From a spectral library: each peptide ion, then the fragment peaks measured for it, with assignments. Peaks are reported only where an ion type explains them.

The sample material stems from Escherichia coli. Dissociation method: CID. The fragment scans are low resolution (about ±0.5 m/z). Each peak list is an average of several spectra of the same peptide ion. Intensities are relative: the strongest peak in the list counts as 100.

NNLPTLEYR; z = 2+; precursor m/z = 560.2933
212.20 4 b2-NH3
229.10 9 b2
325.20 4 b3-NH3
338.30 4 y2
342.20 20 b3
389.90 3 y6++
446.40 4 y7++
467.20 5 y3
580.30 2 y4
681.40 4 y5
760.50 3 y6-H2O
778.40 100 y6
779.50 16 y6 13C
891.50 11 y7
892.50 3 y7 13C
ID confidence: high, 99%

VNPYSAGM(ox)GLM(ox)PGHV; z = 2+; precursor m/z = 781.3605
255.20 2 y2
409.20 21 y4
410.10 4 y4 13C
556.20 12 y5
614.10 5 b6-H2O
632.30 2 b6
665.90 9 y13-H2O++
675.00 100 y13++
689.20 2 b7
726.20 6 y7
727.10 3 y7 13C
731.80 4 y14++
873.20 2 y8
930.20 17 y9
931.20 8 y9 13C
988.30 2 b10-H2O
989.30 3 b10-NH3
1001.30 6 y10
1002.20 5 y10 13C
1006.30 9 b10
1007.40 5 b10 13C
1088.40 11 y11
1153.20 27 b11
1348.40 6 y13
ID confidence: high, 99%

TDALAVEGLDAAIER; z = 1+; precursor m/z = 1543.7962
559.30 55 y5
560.30 14 y5 13C
844.50 24 y8
845.50 9 y8 13C
973.50 3 y9
1143.60 3 y11
1256.70 2 y12
1327.60 100 y13
1328.70 62 y13 13C
1525.80 11 prec-H2O
ID confidence: high, 99%